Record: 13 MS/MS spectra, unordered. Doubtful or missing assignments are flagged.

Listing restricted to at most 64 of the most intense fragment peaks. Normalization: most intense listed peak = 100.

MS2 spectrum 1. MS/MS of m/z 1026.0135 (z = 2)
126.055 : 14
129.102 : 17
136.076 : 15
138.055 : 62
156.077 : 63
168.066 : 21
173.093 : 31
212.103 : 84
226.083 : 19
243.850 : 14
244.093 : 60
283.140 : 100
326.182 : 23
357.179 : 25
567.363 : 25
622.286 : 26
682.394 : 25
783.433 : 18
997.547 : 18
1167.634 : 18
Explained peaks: 156.08 y1, 326.18 y3, 567.36 y5, 682.39 y6, 783.43 y7, 1167.63 y11, 244.09 b2, 357.18 b3, 226.08 b2-H2O, 622.29 b6-NH3, 212.10 internal-PN, 283.14 internal-PNA
ID: QDLPNAMNAAEITDKLGLH
Probability correct: 0.90
Modified residues: none
Formula: C87H143N25O30S
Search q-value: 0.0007

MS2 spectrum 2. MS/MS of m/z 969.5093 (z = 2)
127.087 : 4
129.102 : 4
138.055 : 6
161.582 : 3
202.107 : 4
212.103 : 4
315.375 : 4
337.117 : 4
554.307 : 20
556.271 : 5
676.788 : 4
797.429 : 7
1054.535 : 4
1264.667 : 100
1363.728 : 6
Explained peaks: 554.31 y5, 797.43 y8, 1054.54 y10, 1264.67 y12, 1363.73 y13, 212.10 b3-H2O, 556.27 b7-H2O
ID: ASAGSSLVPIQEGSVPNPAR with an M+1 precursor
Probability correct: 0.90
Modified residues: none
Formula: C82H137N25O29
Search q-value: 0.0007

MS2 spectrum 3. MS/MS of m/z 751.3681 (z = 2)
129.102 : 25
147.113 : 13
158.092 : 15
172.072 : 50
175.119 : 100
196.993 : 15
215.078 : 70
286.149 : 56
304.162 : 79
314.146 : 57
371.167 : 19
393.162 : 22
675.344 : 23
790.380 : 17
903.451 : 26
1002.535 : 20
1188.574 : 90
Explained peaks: 175.12 y1, 304.16 y2, 675.34 y5, 790.38 y6, 903.45 y7, 1002.54 y8, 1188.57 y10, 215.08 b2, 314.15 b3, 371.17 b4, 158.09 y1-NH3, 286.15 a3
ID: [+43.0058]-GNVGEVLDQKDER
Probability correct: 0.90
Modified residues: carbamylation on the N-terminus
Formula: C60H100N20O25
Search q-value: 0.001
From protein: ABC transporter E family member 2 (ABCE2, Q8LPJ4)

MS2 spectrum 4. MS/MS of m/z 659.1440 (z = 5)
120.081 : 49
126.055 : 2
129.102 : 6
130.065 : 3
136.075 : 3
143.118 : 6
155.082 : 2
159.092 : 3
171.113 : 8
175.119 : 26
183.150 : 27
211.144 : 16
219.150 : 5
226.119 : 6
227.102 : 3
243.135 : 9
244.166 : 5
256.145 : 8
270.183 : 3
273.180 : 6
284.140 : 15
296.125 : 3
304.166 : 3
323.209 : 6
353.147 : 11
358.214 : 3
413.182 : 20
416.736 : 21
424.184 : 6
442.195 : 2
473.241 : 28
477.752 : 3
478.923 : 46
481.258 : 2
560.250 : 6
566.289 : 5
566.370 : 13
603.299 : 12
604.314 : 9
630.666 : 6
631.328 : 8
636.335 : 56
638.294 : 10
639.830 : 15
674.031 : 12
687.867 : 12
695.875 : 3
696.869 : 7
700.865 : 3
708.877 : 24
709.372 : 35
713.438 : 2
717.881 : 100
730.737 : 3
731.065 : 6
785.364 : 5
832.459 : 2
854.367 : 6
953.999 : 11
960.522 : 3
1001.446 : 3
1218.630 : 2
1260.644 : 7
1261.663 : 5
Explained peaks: 175.12 y1, 273.18 y4²⁺, 832.46 y7, 416.74 y7²⁺, 717.88 y12²⁺, 478.92 y12³⁺, 566.29 y14³⁺, 954.00 y16²⁺, 636.34 y16³⁺, 674.03 y17³⁺, 730.74 y19³⁺, 442.20 b5, 854.37 b8, 1001.45 b9, 708.88 y12-H2O²⁺, 709.37 y12-NH3²⁺, 296.13 b3-H2O, 353.15 b4-H2O, 424.18 b5-H2O, 143.12 internal-GL-CO, 155.08 internal-PG, 171.11 internal-GL, 183.15 internal-LP-CO, 211.14 internal-LP, 226.12 internal-PGA, 256.15 internal-PW-CO, 270.18 internal-VGL, 284.14 internal-PW, 304.17 internal-FVG, 358.21 internal-PLF, 413.18 internal-PWE, 473.24 internal-PLFD, 560.25 internal-PWEF, 603.30 internal-PPRHD, 638.29 internal-PGAPWE, 120.08 F immonium, 159.09 W immonium, 731.07 y19³⁺ isotope
ID: ESPGAPWEFVGLLPLFDPPRHDSAETIRR with an M+2 precursor
Probability correct: 0.90
Modified residues: none
Formula: C150H225N41O43
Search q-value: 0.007

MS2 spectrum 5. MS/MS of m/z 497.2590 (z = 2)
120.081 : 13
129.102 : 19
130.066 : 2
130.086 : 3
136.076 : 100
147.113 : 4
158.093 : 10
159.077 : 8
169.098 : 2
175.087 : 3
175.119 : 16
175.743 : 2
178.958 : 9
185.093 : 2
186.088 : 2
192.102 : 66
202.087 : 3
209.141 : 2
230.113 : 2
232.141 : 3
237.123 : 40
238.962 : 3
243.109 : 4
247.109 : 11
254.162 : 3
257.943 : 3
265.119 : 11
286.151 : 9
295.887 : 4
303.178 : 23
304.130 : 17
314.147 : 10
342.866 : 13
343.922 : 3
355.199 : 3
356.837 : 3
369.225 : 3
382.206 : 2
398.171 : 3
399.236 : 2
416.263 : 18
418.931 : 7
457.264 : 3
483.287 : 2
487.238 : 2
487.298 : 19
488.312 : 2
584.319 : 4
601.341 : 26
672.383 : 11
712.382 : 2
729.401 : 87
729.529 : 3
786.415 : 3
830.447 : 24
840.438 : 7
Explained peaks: 175.12 y1, 232.14 y2, 303.18 y3, 416.26 y4, 487.30 y5, 601.34 y6, 672.38 y7, 729.40 y8, 830.45 y9, 265.12 b2, 158.09 y1-NH3, 286.15 y3-NH3, 399.24 y4-NH3, 584.32 y6-NH3, 712.38 y8-NH3, 247.11 b2-H2O, 304.13 b3-H2O, 237.12 a2, 159.08 internal-TG, 186.09 internal-AN, 230.11 internal-TGA, 243.11 internal-GAN, 314.15 internal-GANA, 136.08 Y immonium
ID: YTGANAIAGR
Probability correct: 0.99
Modified residues: none
Formula: C42H68N14O14
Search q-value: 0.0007

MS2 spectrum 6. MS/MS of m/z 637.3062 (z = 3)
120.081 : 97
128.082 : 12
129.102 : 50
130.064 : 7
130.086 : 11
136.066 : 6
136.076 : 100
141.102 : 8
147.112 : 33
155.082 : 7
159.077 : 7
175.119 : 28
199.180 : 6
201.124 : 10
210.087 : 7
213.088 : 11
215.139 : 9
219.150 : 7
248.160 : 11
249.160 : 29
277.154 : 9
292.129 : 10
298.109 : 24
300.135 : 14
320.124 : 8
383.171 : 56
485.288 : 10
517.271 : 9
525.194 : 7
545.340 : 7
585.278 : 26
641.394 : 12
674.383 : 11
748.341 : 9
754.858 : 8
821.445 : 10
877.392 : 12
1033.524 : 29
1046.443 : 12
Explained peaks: 175.12 y1, 545.34 y4, 674.38 y5, 821.45 y6, 1033.52 y8, 517.27 y8²⁺, 585.28 b5, 748.34 b6, 877.39 b7, 213.09 internal-PD, 120.08 F immonium, 136.08 Y immonium
ID: [+43.0058]-NRDGVYEPDFEKLER
Probability correct: 0.60
Other contenders: other 0.40

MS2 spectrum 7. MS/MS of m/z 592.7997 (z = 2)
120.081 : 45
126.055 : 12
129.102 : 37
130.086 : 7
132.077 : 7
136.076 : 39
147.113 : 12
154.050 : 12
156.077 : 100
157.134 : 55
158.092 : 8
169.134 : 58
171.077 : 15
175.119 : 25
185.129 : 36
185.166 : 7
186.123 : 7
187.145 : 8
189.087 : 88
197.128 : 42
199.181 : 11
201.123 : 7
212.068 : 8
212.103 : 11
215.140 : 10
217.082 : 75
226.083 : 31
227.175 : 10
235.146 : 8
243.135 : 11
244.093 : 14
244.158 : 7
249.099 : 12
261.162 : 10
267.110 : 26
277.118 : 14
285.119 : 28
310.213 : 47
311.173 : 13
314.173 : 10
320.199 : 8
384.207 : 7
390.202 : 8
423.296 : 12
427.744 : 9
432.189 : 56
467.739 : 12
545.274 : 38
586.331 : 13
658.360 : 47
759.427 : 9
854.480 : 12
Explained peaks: 156.08 y1, 285.12 y2, 432.19 y3, 545.27 y4, 658.36 y5, 854.48 y7, 427.74 y7²⁺, 217.08 b2, 267.11 y2-H2O, 189.09 a2, 169.13 internal-PV-CO, 197.13 internal-PV, 199.18 internal-IL-CO, 212.10 internal-NP, 226.08 internal-EN-H2O, 227.18 internal-IL, 244.09 internal-EN, 261.16 internal-LF, 277.12 internal-FE, 310.21 internal-PVI, 311.17 internal-NPV, 390.20 internal-LFE, 423.30 internal-PVIL, 120.08 F immonium
ID: SENPVILFEH
Probability correct: 0.99
Modified residues: none
Formula: C54H81N13O17
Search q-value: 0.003

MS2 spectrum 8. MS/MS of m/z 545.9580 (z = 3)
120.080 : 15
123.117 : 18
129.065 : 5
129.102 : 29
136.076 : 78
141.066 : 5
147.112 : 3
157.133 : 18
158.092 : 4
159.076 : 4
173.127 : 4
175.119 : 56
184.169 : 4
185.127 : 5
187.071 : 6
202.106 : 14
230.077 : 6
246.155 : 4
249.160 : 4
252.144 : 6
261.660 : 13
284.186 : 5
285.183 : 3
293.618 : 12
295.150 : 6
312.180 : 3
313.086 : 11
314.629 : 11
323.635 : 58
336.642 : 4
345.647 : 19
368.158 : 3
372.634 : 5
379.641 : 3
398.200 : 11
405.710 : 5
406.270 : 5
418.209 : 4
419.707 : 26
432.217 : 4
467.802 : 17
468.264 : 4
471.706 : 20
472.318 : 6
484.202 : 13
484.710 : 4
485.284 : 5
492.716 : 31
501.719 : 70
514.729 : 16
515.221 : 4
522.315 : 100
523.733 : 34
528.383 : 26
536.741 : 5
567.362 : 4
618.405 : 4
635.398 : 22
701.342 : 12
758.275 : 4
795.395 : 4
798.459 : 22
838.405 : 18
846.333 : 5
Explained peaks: 175.12 y1, 312.18 y2, 522.32 y4, 261.66 y4²⁺, 635.40 y5, 798.46 y6, 468.26 y7²⁺, 230.08 b2, 701.34 b6, 838.41 b7, 419.71 b7²⁺, 158.09 y1-NH3, 295.15 y2-NH3, 368.16 internal-TEH, 136.08 Y immonium
ID: [+43.0058]-GEIKTEHYLPIHR
Probability correct: 0.80
Other contenders: other 0.20

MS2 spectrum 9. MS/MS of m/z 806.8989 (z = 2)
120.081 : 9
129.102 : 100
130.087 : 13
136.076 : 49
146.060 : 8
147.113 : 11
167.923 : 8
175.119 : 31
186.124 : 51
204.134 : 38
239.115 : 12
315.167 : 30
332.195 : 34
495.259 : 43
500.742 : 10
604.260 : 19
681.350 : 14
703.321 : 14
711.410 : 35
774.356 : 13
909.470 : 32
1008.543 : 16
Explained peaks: 147.11 y1, 204.13 y2, 332.20 y3, 495.26 y4, 681.35 y6, 909.47 y8, 1008.54 y9, 604.26 b6, 703.32 b7, 129.10 y1-H2O, 130.09 y1-NH3, 186.12 y2-H2O, 315.17 y3-NH3, 500.74 b10-H2O²⁺, 136.08 Y immonium
ID: DSSGKEVDLSVYQGK with an M+1 precursor
Probability correct: 0.99
Modified residues: none
Formula: C68H110N18O27
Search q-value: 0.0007

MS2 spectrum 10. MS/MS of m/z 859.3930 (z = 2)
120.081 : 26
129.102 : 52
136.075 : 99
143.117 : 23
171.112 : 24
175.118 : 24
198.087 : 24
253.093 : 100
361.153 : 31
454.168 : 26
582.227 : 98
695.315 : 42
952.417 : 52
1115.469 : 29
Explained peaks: 253.09 b2, 454.17 b4, 582.23 b6, 695.32 b7, 952.42 b9, 1115.47 b10, 143.12 internal-GL-CO, 171.11 internal-GL, 136.08 Y immonium
ID: DHNSGALEQYGGTQGLA
Probability correct: 0.90
Modified residues: none
Formula: C71H108N22O28
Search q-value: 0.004

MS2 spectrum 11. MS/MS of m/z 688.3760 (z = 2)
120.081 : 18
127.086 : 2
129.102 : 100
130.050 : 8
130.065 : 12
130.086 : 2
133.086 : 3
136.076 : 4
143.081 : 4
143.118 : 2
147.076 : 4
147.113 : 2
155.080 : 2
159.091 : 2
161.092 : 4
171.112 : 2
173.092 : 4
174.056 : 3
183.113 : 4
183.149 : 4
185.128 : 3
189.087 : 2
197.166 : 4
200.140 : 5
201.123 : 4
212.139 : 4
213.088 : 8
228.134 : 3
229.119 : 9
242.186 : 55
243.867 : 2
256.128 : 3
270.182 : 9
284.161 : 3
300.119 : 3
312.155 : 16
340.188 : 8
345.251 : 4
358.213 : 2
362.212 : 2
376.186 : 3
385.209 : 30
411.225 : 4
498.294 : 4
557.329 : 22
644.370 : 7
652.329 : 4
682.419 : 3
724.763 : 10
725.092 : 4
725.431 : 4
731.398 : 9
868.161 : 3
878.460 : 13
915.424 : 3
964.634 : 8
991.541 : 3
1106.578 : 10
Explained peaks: 147.11 y1, 345.25 y3, 557.33 y5, 644.37 y6, 731.40 y7, 878.46 y8, 991.54 y9, 1106.58 y10, 270.18 b2, 385.21 b3, 498.29 b4, 130.09 y1-NH3, 129.10 a1, 242.19 a2, 201.12 internal-ID-CO, 213.09 internal-PD, 229.12 internal-ID, 300.12 internal-SPD, 312.16 internal-PDV, 376.19 internal-DLF, 411.23 internal-PDVV, 120.08 F immonium
ID: [+57.0215]-VIDLFSSPDVVK
Probability correct: 0.70
Other contenders: other 0.30

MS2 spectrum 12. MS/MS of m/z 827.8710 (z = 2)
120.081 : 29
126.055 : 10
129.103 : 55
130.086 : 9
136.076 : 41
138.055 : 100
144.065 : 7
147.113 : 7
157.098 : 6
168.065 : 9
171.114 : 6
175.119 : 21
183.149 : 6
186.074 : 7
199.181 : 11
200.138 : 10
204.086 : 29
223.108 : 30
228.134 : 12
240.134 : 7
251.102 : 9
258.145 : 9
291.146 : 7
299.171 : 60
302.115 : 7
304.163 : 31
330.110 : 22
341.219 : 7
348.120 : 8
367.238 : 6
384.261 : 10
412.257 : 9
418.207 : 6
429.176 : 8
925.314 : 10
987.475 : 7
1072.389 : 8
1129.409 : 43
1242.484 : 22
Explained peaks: 175.12 y1, 304.16 y2, 925.31 y7, 1072.39 y8, 1129.41 y9, 1242.48 y10, 299.17 b3, 412.26 b4, 384.26 a4, 341.22 internal-NLI, 120.08 F immonium
ID: LANLIGFC[+57.0215]C[+57.0215]EGDER with an M+1 precursor
Probability correct: 0.99
Modified residues: carbamidomethylation on C8 and carbamidomethylation on C9
Formula: C68H108N20O24S2
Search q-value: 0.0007

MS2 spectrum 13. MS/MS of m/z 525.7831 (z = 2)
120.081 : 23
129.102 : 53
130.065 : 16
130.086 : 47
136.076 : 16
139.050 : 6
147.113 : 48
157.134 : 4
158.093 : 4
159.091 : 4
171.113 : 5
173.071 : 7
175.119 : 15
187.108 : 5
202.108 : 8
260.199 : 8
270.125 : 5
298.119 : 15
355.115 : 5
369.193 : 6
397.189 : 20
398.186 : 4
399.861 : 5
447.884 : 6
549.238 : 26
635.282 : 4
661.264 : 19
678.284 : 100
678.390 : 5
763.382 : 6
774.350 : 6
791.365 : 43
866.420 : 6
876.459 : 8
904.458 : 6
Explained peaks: 147.11 y1, 260.20 y2, 549.24 b4, 678.28 b5, 791.37 b6, 904.46 b7, 129.10 y1-H2O, 130.09 y1-NH3, 763.38 y6-NH3, 661.26 b5-NH3, 774.35 b6-NH3, 876.46 a7, 136.08 Y immonium
ID: [+43.0058]-ARYDEIIK
Probability correct: 0.80
Other contenders: other 0.20

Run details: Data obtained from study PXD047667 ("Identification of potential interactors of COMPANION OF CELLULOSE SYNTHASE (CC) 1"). The biological material was derived from Arabidopsis thaliana. Conditions of this sample: material: seedlings; time: 10 days growth; medium: liquid half-strength Murashige and Skoog with 1% sucrose; extract: microsomal fraction, anti-GFP immunoprecipitation. The protease here was trypsin. For these measurements the instrument was Q Exactive HF and fragmentation was done by HCD.